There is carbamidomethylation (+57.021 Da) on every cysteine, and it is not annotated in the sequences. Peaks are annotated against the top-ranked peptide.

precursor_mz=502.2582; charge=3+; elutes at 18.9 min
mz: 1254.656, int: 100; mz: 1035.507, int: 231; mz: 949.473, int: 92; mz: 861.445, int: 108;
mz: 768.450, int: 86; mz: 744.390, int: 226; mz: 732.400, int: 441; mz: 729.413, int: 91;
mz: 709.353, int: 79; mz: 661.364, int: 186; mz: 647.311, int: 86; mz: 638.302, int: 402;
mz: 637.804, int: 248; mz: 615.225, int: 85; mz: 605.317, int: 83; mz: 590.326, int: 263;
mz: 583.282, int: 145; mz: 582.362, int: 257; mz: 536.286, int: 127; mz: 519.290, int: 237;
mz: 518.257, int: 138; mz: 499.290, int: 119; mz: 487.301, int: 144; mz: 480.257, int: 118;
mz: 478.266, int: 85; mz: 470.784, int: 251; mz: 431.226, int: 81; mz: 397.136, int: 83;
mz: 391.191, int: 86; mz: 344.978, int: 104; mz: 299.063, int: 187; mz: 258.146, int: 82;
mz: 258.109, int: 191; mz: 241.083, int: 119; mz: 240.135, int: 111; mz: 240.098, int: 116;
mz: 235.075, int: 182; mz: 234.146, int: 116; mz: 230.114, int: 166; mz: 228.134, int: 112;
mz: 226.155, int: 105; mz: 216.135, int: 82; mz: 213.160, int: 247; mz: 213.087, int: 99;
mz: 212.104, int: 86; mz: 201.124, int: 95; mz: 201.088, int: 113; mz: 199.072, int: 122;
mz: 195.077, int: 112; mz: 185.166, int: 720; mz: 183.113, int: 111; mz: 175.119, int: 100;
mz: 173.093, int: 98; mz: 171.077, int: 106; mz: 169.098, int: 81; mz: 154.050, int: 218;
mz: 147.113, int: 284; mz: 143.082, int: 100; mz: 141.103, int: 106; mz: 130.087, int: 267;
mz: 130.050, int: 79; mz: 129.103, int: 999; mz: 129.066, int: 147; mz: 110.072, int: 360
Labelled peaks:
mz,ion
147.11,y1 +K
519.29,y4 +SER
590.33,y5 +A
661.36,y6 +A
732.40,y7 +A
861.45,y8 +E
431.23,y8++
1035.51,y10 +SS
518.26,y10++
213.16,b2 +LV
129.10,y1-H2O
130.09,y1-NH3
637.80,y12-H2O++
185.17,a2
212.10,int. AAS-H2O
230.11,int. AAS
Best candidate: LVQESSEAAASERK
Estimated probability: 99%
Formula: C61H105N19O25
Calculated mass: 1503.7529 Da
Share of listed intensity explained: 43%
Bonds covered: 8 of 13
Protein: Neurobeachin (LRBA, A0A671U652)
Residues: 1030-1043
Residues the ladder does not order: L1-V2, Q3-E4, S11-R13

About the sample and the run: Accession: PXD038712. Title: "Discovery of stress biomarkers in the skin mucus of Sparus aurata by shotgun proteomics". The sample under study is from Sparus aurata. Experimental condition: material: skin mucus; treatment: hypoxia. Proteolytic enzyme: trypsin. Recorded on Q Exactive.